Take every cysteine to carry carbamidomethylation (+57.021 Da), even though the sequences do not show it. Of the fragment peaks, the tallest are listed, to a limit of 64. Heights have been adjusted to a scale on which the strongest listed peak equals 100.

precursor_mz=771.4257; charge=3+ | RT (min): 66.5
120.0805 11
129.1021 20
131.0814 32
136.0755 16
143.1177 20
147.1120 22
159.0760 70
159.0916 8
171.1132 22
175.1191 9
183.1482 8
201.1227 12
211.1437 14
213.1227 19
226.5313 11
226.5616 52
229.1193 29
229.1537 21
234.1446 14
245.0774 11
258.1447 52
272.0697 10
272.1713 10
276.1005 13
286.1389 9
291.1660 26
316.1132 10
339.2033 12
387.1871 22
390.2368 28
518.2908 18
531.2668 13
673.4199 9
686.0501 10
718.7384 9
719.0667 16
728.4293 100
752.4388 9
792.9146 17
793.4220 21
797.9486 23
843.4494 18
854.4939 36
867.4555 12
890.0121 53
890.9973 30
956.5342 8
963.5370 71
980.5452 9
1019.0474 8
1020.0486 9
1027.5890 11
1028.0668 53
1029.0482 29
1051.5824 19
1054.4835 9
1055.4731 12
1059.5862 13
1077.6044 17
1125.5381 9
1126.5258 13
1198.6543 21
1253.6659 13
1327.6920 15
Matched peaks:
mz,ion
147.1120,y1 +K
234.1446,y2 +S
291.1660,y3 +G
390.2368,y4 +V
518.2908,y5 +Q
728.4293,y7 +PI
843.4494,y8 +D
956.5342,y9 +L
1027.5890,y10 +A
1253.6659,y12 +PE
797.9486,y15++ +GRK
854.4939,y16++ +L
890.0121,y17++ +A
963.5370,y18++ +F
1028.0668,y19++ +E
1077.6044,y20++ +V
718.7384,y20+++
159.0760,b2 +SA
258.1447,b3 +V
387.1871,b4 +E
1059.5862,b10
792.9146,b15++
129.1021,y1-H2O
1019.0474,y19-H2O++
131.0814,a2
143.1177,internal AV-CO
171.1132,internal AV
183.1482,internal PI-CO
201.1227,internal VE-CO
211.1437,internal PI
229.1193,internal VE
339.2033,internal PIQ
120.0805,imm F
719.0667,y20+++ iso1
793.4220,b15++ iso1
Rank 1: SAVEFALGRKPEALDPIQVGSK
Est. probability: 99%
Molecular formula: C103H170N28O32 | Monoisotopic mass: 2311.2536 Da | Precursor mass error: +0.7 ppm | Matched intensity: 68% | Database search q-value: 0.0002 | From protein: TldD/PmbA family protein (CBS1_07070, A0ABX5QSS2) | Residues: 182-203 | Observed mass: 2311.255 Da

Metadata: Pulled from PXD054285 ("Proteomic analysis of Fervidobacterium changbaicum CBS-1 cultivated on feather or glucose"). Origin (species): Fervidobacterium changbaicum. The sample: strain: CBS-1; genome: CP026721. Digestion was done with trypsin. Source instrument: Orbitrap Exploris 480.